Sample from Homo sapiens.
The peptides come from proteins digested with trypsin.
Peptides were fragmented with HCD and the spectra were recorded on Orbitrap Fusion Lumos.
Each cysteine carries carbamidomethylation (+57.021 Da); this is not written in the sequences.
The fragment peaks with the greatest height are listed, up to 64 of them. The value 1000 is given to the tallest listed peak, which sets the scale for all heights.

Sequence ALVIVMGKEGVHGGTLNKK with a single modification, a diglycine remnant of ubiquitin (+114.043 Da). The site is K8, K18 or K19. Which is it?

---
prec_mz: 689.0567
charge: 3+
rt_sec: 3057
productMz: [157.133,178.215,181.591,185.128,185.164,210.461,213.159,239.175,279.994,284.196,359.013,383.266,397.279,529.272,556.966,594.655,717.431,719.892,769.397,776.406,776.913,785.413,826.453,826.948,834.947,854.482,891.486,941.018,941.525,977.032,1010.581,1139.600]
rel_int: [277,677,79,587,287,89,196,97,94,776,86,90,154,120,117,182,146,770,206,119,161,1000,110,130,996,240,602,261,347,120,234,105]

There is a fit between y8 at 854.482, y10 at 1010.581 and y11 at 1139.600 and K8, and none between y8 at 854.482, y10 at 1010.581 and y11 at 1139.600 and K18. The assignment to K8 agrees with y8 at 854.482, y10 at 1010.581 and y11 at 1139.600, while the assignment to K19 does not. The modified site is K8, giving ALVIVMGK[GG]EGVHGGTLNKK.

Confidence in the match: secure
What each peak is:
* 717.431 = y7
* 854.482 = y8
* 1010.581 = y10
* 1139.600 = y11
* 719.892 = y13(2+)
* 785.413 = y14(2+)
* 834.947 = y15(2+)
* 891.486 = y16(2+)
* 594.655 = y16(3+)
* 941.018 = y17(2+)
* 185.128 = b2
* 284.196 = b3
* 397.279 = b4
* 776.406 = y14-H2O(2+)
* 157.133 = a2
* 185.164 = internal LV-CO
* 213.159 = internal LV
* 776.913 = y14-H2O(2+) isotope
* 941.525 = y17(2+) isotope